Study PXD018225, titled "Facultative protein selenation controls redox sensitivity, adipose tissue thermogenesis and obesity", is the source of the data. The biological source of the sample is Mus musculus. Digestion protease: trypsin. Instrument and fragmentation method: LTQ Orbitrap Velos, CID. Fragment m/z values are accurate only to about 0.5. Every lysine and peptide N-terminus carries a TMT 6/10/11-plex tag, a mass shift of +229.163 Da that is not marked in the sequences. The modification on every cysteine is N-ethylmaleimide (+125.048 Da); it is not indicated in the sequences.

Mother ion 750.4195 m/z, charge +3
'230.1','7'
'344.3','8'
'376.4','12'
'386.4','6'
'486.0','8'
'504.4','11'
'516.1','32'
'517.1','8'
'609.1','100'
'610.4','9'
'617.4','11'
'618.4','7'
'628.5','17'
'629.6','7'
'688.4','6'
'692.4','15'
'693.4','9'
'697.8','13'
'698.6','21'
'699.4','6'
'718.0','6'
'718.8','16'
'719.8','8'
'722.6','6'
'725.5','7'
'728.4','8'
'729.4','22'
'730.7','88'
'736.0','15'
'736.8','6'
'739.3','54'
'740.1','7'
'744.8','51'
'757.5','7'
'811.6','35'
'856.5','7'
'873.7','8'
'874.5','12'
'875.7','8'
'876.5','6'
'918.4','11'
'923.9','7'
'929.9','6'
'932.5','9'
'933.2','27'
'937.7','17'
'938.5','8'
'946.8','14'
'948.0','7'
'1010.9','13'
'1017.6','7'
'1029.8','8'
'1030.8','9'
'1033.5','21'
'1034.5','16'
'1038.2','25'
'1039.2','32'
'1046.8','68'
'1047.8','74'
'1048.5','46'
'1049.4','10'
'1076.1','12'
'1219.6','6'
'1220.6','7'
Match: RLEEFEGEREQLQK, probability 99%
Elemental formula: C92[13C]8H163N25[15N]2O31; Calculated mass: 2248.2217 Da; Precursor mass error: +6.6 ppm; Explained intensity: 38%; Bond coverage: 9 of 13; Protein: Golgin subfamily A member 3 (Golga3, P55937); Residues: 669-682; Observed mass: 2248.237 Da; Order not fixed by the main ion series: L2-E3, F5-E6, G7-E8, E10-Q11
Ions assigned:
- 376.4: y1
- 386.4: b1
- 504.4: y2
- 516.1: y6++
- 609.1: y8++
- 610.4: b8++ or b3-H2O
- 617.4: y3
- 628.5: b3
- 629.6: b3 M+1
- 688.4: b9++
- 728.4: y4-NH3
- 729.4: a4
- 744.8: parent-H2O+++
- 757.5: b4
- 811.6: y11++
- 856.5: y5-H2O
- 873.7: b12++
- 874.5: y5
- 932.5: y13++
- 937.7: b13++
- 1030.8: y6
- 1033.5: b6
- 1034.5: b6 M+1
- 1219.6: b8